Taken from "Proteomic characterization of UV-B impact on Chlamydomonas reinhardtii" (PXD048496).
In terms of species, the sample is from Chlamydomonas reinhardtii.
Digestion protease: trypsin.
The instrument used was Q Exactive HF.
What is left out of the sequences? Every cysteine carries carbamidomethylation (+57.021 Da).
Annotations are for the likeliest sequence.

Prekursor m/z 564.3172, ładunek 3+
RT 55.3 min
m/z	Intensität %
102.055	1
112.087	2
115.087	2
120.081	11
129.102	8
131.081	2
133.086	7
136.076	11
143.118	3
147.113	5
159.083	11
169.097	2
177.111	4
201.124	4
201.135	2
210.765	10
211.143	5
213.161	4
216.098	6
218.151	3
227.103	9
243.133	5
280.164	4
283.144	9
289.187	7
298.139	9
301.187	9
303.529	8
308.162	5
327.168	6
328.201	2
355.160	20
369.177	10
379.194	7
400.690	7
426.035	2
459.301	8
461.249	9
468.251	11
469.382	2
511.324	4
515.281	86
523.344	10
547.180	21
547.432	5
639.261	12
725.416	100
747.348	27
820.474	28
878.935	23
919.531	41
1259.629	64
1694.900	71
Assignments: y1 at 147.113, y2 at 218.151, y3 at 289.187, y5 at 515.281, y7 at 725.416, b3 at 216.098, y1-H2O at 129.102, y2-NH3 at 201.124, a2 at 131.081, int PEA at 298.139, int PEQ at 355.160, int PEAA at 369.177, imm E at 102.055
Sequences that fit:
1. SAGIPEQIAVPLPEAAK: 0.90
Mods: none | Formula: C76H127N19O24 | Bond coverage: 6 of 16 | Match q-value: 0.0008 | From protein: ACT domain-containing protein (CHLRE_01g055453v5, A0A2K3E8D8) | Measured neutral mass: 1689.930 Da | Order not shown by the fragments: S1-G3, I4-V10, P11-L12, P13-E14